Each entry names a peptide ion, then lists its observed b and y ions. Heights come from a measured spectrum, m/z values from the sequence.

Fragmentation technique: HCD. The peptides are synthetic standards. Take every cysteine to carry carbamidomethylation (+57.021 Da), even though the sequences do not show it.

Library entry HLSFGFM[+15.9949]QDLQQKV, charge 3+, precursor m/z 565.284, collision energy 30
689.341	10000 "b6+"
542.272	5449 "b5+"
246.181	2869 "y2+"
251.150	2756 "b2+"
858.468	2316 "y7+"
836.376	2222 "b7+"
418.692	2061 "b7++"
730.409	1865 "y6+"
615.382	1835 "y5+"
502.298	1278 "y4+"
118.086	1262 "y1+"
1079.462	1169 "b9+"
374.240	1107 "y3+"
540.234	875 "b9++"
1192.546	604 "b10+"
338.182	569 "b3+"
345.174	558 "b6++"
1005.503	361 "y8+"

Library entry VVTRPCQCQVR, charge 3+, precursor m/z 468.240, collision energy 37
602.787	10000 "y9++"
652.322	6187 "y10++"
947.419	4155 "y7+"
175.119	2314 "y1+"
474.213	1720 "y7++"
850.366	784 "y6+"
562.277	721 "y4+"
199.144	685 "b2+"
690.335	615 "y5+"
552.263	539 "y8++"
402.246	341 "y3+"
274.187	325 "y2+"
425.687	99 "y6++"
1129.524	75 "b9+"
1103.520	59 "y8+"

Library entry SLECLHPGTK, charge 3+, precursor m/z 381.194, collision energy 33
402.235	10000 "y4+"
147.113	2395 "y1+"
305.182	1774 "y3+"
201.123	1595 "b2+"
539.294	1495 "y5+"
248.160	1396 "y2+"
652.378	1073 "y6+"
406.708	701 "y7++"
812.408	646 "y7+"
270.150	435 "y5++"
471.229	264 "y8++"
201.621	216 "y4++"
941.451	170 "y8+"
326.692	155 "y6++"

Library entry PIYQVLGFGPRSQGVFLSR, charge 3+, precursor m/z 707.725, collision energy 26
956.015	10000 "y17++"
211.144	5762 "b2+"
760.920	5459 "y14++"
704.378	4502 "y13++"
810.454	3413 "y15++"
874.484	3311 "y16++"
602.333	1853 "y11++"
601.334	1627 "b5+"
374.207	1624 "b3+"
502.266	1620 "b4+"
1012.557	1080 "y18++"
675.867	900 "y12++"
714.419	803 "b6+"
175.119	551 "y1+"
678.393	465 "y6+"
573.823	455 "y10++"
806.452	194 "y7+"

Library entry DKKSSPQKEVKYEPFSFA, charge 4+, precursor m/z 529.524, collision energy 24
626.991	10000 "b16+++"
676.014	4907 "b17+++"
597.981	1393 "b15+++"
237.123	1282 "y2+"
939.983	793 "b16++"
667.354	767 "y17+++"
564.306	495 "b10++"
774.407	246 "b13++"
516.607	215 "b13+++"
450.251	179 "b8++"
709.886	158 "b12++"
548.958	146 "b14+++"
896.467	120 "b15++"
324.155	117 "y3+"
244.129	105 "b2+"
546.288	100 "b5+"
523.936	92 "y13+++"
386.203	75 "b7++"
459.256	63 "b4+"

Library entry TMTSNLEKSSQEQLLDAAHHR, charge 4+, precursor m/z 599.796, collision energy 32
706.338	10000 "y6+"
722.030	8403 "y19+++"
819.422	7988 "y7+"
591.311	6802 "y5+"
233.095	5464 "b2+"
746.369	4136 "y13++"
449.237	3586 "y3+"
312.178	3477 "y2+"
932.506	3342 "y8+"
810.416	3198 "y14++"
520.274	3188 "y4+"
175.119	3167 "y1+"
296.159	2915 "y5++"
688.347	2825 "y18+++"
874.937	2729 "y15++"
659.336	2225 "y17+++"
659.337	2225 "y11++"
595.307	2039 "y10++"
410.215	1936 "y7++"
702.853	1456 "y12++"
466.757	1393 "y8++"
225.122	1366 "y3++"
931.479	1345 "y16++"
353.673	1134 "y6++"
260.641	1096 "y4++"
765.710	1002 "y20+++"
530.786	956 "y9++"
988.501	927 "y17++"
621.322	776 "y16+++"
334.143	665 "b3+"
1060.565	580 "y9+"
540.613	574 "y14+++"
903.433	555 "b16++"
583.627	521 "y15+++"

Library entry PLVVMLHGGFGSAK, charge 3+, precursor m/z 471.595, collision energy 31
211.144	10000 "b2+"
623.315	9404 "y7+"
601.821	7612 "y12++"
380.690	6733 "y8++"
552.287	6099 "y11++"
760.374	5977 "y8+"
147.113	5830 "y1+"
502.753	5654 "y10++"
658.363	4045 "y13++"
437.233	3137 "y9++"
310.213	2742 "b3+"
1004.498	2524 "y10+"
873.458	2195 "y9+"
409.281	1930 "b4+"
566.293	1635 "y6+"
540.321	1451 "b5+"
218.150	1235 "y2+"
1103.567	845 "y11+"
362.203	723 "y4+"
305.182	593 "y3+"
653.405	526 "b6+"
395.736	501 "b7++"
452.757	289 "b9++"
554.802	253 "b11++"

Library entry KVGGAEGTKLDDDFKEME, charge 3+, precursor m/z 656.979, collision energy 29
871.383	10000 "y16++"
148.060	6117 "y1+"
279.101	5118 "y2+"
920.917	4782 "y17++"
717.349	3567 "b14++"
683.307	3338 "y5+"
643.815	3336 "b13++"
845.918	3312 "b16++"
700.362	3021 "b8+"
528.788	2895 "b11++"
586.301	2712 "b12++"
536.238	2609 "y4+"
781.396	2489 "b15++"
1028.388	2487 "y8+"
798.334	2469 "y6+"
228.171	2461 "b2+"
471.274	2231 "b10++"
828.457	2087 "b9+"
1141.472	1747 "y9+"
714.322	1622 "y12++"
542.293	1517 "b6+"
913.361	1509 "y7+"
635.287	1438 "y10++"
599.315	1009 "b7+"
911.438	935 "b17++"
842.872	694 "y15++"
408.144	682 "y3+"
413.251	573 "b5+"
778.843	530 "y13++"
814.361	437 "y14++"
285.192	421 "b3+"
1286.622	405 "b13+"
1269.567	403 "y10+"
342.214	298 "b4+"

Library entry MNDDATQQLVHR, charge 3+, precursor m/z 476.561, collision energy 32
411.246	10000 "y3+"
312.178	9644 "y2+"
175.119	9243 "y1+"
652.389	9155 "y5+"
524.330	8696 "y4+"
476.770	5044 "y8++"
780.448	4751 "y6+"
648.818	4702 "y11++"
881.495	4377 "y7+"
246.091	2695 "b2+"
441.251	2303 "y7++"
534.283	2102 "y9++"
952.532	2078 "y8+"
591.797	1782 "y10++"
1067.559	1261 "y9+"
361.118	803 "b3+"
206.127	556 "y3++"
326.698	522 "y5++"
390.727	463 "y6++"